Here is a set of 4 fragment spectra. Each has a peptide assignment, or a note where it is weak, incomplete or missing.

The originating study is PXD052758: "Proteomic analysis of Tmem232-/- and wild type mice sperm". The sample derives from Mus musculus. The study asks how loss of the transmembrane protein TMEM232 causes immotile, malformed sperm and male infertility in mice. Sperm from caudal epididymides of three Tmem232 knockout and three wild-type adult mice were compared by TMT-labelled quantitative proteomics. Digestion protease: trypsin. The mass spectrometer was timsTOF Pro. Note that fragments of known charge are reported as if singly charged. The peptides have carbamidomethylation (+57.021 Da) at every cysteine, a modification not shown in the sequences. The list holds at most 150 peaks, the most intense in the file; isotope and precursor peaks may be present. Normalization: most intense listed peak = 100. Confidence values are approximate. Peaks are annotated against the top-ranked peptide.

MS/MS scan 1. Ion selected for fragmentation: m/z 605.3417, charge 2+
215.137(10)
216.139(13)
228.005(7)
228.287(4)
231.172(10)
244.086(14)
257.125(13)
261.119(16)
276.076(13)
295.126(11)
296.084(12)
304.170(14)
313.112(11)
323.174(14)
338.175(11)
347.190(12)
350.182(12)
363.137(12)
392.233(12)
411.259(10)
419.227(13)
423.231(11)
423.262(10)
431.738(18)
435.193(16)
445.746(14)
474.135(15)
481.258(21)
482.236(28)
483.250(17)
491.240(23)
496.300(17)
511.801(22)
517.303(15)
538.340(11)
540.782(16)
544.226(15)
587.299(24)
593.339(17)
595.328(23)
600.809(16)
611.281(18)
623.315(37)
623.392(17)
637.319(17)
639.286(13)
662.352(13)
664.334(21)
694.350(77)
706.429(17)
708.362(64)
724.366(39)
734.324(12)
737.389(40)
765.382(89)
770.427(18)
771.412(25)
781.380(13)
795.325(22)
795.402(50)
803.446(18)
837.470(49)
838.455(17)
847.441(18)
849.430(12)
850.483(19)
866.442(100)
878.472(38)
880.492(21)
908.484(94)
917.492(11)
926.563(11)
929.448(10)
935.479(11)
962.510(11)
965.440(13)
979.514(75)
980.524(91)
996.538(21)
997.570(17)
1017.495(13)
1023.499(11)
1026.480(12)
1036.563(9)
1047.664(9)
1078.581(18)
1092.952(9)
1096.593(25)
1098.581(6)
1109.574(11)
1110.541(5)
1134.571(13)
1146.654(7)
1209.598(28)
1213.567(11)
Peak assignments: none
Rank 1: no peptide assigned

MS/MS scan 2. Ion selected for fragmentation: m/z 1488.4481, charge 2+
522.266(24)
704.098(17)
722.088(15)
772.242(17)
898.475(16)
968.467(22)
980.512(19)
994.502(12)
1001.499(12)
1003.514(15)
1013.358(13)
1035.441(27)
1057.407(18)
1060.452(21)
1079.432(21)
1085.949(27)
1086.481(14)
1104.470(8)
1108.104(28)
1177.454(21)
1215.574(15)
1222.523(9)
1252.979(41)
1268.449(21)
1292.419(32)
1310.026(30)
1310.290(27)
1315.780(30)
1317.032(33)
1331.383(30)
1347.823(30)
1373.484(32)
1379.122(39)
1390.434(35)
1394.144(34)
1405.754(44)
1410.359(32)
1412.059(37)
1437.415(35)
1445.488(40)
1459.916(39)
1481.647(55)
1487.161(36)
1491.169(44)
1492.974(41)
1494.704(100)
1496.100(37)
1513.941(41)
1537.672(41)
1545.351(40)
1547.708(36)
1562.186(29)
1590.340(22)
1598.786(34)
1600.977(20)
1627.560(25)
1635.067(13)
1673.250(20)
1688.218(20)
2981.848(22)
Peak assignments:
y13: 1600.977
Rank 1: IIVVIAVLVVIRSLCMIVPIIFLLLR
Conf.: 60%
Alternatives: none

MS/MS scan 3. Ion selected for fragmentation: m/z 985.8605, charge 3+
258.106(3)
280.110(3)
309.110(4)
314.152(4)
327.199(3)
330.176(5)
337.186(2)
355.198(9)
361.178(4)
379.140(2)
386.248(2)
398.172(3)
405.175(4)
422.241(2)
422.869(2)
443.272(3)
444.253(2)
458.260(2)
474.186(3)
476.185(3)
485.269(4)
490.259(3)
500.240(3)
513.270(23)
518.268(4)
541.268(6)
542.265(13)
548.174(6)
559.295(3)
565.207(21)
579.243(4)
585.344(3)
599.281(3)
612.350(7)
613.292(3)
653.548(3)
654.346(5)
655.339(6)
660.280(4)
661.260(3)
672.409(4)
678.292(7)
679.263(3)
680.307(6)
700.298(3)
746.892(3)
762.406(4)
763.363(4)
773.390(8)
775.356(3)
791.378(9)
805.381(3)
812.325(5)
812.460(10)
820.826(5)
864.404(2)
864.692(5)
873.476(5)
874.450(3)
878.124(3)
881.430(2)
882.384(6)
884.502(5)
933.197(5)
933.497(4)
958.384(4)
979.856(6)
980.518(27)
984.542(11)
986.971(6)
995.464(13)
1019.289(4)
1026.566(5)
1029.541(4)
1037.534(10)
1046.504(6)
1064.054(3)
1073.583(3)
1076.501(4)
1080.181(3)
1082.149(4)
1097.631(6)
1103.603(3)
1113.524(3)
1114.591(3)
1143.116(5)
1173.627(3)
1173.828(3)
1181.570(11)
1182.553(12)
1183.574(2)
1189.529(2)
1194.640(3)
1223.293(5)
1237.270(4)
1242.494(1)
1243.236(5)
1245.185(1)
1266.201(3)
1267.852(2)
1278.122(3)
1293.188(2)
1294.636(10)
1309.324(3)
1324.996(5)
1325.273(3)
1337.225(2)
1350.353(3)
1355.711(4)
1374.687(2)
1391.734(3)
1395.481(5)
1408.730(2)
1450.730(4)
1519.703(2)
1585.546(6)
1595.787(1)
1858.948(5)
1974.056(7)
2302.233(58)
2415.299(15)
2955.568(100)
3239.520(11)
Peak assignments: none
Rank 1: not identified

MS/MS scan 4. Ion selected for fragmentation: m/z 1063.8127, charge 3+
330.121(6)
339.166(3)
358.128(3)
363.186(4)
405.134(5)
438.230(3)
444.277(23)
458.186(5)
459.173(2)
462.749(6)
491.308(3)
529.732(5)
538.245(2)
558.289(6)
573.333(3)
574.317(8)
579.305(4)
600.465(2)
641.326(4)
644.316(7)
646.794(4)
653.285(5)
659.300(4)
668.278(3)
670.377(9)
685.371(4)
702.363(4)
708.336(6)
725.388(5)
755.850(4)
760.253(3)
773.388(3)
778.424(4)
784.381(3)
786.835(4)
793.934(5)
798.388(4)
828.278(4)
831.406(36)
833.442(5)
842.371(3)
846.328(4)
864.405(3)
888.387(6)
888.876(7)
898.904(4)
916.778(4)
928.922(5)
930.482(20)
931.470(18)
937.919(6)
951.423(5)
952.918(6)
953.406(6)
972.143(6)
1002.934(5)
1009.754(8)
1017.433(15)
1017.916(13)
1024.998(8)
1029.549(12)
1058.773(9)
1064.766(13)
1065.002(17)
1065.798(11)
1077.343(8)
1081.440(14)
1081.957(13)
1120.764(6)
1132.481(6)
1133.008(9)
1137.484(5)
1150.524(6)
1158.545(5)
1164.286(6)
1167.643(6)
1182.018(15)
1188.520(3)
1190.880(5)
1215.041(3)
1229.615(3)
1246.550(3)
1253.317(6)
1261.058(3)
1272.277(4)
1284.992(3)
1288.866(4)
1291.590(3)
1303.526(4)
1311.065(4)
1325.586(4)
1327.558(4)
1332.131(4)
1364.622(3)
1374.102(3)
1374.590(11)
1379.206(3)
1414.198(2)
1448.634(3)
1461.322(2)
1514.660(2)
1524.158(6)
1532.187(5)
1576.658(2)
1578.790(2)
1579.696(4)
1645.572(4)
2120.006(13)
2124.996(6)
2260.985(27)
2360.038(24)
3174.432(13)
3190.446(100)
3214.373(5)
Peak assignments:
y3: 363.186
y11: 1374.590
y18 2+: 1132.481
y21 2+: 1311.065
y23 2+: 1448.634
b6: 798.388
b10 2+: 641.326
Rank 1: HRFQTQQLLEMCKDVCEAM[Oxidation]EYLESK
Conf.: 30%
Alternatives: HRFQTQQLLEM[Oxidation]CKDVCEAMEYLESK (5%)